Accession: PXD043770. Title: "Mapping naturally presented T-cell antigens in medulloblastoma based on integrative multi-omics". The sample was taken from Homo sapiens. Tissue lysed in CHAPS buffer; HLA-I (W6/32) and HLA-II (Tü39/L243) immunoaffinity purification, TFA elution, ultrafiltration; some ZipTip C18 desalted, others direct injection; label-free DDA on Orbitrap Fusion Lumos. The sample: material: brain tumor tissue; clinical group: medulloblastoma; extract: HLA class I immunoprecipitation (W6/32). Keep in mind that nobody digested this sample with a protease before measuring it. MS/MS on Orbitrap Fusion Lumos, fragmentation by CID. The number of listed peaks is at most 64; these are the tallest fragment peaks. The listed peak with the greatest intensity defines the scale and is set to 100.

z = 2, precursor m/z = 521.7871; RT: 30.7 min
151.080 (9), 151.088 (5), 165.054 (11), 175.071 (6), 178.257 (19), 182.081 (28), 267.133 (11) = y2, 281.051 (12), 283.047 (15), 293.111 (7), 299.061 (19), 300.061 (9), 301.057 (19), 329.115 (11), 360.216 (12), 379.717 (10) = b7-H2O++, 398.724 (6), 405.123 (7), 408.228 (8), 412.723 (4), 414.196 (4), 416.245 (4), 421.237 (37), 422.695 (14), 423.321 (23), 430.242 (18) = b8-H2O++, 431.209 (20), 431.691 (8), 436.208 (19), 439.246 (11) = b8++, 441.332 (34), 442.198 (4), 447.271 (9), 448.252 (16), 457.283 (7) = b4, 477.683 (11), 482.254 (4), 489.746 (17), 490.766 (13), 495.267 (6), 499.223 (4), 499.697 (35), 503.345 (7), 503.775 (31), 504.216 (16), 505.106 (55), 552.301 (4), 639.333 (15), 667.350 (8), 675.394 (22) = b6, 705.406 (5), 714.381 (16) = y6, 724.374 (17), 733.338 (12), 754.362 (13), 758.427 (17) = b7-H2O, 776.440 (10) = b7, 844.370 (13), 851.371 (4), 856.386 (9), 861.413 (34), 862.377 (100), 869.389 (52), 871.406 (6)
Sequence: ATRKAFTTF (fairly high)
Modifications: none; Formula: C48H75N13O13; Precursor mass error: -1.0 ppm; Share of listed intensity explained: 12%; Backbone bonds with an ion: 5 of 8; Protein match: Inositol 1,4,5-trisphosphate-gated calcium channel ITPR1 (ITPR1, Q14643); Protein positions: 1930-1938
Probably mixed in: SSDDSKLEY, 2+, precursor 522.23. Ions: 175.071 b2, 182.081 y1, 405.123 b4, 552.301 y4, 639.333 y5, 733.338 b7, 754.362 y6, 862.377 b8, 869.389 y7